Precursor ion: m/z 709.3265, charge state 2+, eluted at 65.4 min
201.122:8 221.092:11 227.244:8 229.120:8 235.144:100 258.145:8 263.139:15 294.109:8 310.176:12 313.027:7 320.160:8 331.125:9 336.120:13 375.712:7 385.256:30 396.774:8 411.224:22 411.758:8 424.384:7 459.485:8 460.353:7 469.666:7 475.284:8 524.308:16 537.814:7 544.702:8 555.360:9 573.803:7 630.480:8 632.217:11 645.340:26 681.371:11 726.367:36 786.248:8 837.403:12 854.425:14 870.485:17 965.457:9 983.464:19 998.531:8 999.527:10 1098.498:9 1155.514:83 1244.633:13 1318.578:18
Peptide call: VYGDEQSDITYK
Confidence: 99%
Chemical formula: C62H92N14O24; Theoretical neutral mass: 1416.6409 Da; Backbone bonds with an ion: 9 of 11; Taxon: Chlorobaculum tepidum; Precursor neutral mass: 1416.638 Da; Residues whose order the peaks leave open: S7-D8, Y11-K12
What each peak is:
- 235.14: a2
- 1155.51: y10
- 726.37: y6
- 411.22: y3
- 983.46: y8
- 1318.58: y11
- 524.31: y4
- 263.14: b2
- 854.43: y7
- 336.12: internal-YGD
- 310.18: y2
- 837.40: y7-NH3
- 221.09: internal-YG
- 965.46: y8-H2O
- 1098.50: y9
- 331.13: internal-QSD
- 320.16: b3
- 201.12: internal-DI-CO
- 229.12: internal-DI

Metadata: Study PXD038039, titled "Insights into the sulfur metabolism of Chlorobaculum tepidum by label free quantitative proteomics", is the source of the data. Sample origin: Chlorobaculum tepidum TLS. Label-free proteomics of the green sulfur bacterium Chlorobaculum tepidum at different metabolic states: sulfur production (10 h), start (20 h) and end (40 h) of sulfur consumption after incubation. Whole cell lysates and purified extracellular sulfur globules were analysed. Recorded for this sample: material: whole cell lysate; time: 40 hours post incubation. Protein cleavage by trypsin. Fragmentation | HCD.